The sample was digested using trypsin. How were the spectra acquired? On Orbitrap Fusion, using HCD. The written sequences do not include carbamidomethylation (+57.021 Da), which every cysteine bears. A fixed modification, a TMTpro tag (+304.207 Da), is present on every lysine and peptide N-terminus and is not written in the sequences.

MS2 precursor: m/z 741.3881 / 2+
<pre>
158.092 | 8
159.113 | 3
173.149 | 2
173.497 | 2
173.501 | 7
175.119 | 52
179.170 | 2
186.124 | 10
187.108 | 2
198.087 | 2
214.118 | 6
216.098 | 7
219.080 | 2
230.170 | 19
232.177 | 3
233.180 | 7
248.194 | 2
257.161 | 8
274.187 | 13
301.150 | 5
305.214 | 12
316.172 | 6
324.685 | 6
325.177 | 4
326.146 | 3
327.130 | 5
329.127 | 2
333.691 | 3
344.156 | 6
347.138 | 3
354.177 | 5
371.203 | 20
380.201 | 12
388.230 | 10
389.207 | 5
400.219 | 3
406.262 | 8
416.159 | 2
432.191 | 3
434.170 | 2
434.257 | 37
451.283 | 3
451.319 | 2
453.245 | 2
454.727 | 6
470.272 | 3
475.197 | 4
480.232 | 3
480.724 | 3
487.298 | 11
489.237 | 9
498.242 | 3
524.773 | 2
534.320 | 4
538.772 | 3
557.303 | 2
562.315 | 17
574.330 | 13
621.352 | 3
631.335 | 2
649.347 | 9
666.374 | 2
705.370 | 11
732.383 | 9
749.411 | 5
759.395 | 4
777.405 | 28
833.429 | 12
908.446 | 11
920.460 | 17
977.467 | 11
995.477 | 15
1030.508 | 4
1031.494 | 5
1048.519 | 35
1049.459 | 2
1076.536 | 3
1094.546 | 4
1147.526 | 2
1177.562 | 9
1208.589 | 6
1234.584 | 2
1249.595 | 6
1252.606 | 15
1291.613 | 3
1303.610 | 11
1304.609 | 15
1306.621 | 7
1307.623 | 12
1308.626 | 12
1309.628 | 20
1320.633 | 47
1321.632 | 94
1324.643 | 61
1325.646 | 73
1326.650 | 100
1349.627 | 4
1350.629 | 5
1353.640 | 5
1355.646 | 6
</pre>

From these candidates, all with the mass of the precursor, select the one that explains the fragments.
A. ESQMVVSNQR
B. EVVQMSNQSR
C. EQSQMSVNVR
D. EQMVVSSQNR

EQSQMSVNVR, listed as C. Ion types: b and y; matched: 6 for A, 4 for B, 17 for C and 6 for D.

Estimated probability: 99%
Marked peaks: 158.092 y1-NH3, 175.119 y1, 257.161 y2-NH3, 274.187 y2, 301.150 internal-SVN, 305.214 cleaved tag, 326.146 internal-QSQ-H2O, 329.127 internal-SQM-H2O, 344.156 internal-QSQ, 347.138 internal-SQM, 371.203 y3-NH3, 388.230 y3, 400.219 internal-SVNV, 406.262 a1, 432.191 internal-MSVN, 434.170 internal-SQMS, 434.257 b1, 470.272 y4-NH3, 475.197 internal-QSQM, 487.298 y4, 534.320 a2, 557.303 y5-NH3, 562.315 b2, 574.330 y5, 621.352 a3, 631.335 b3-H2O, 649.347 b3, 705.370 y6, 732.383 p-H2O++, 749.411 a4, 759.395 b4-H2O, 777.405 b4, 833.429 y7, 908.446 b5, 920.460 y8, 977.467 b6-H2O, 995.477 b6, 1030.508 y9-H2O, 1031.494 y9-NH3, 1048.519 y9, 1076.536 b7-H2O, 1094.546 b7, 1208.589 b8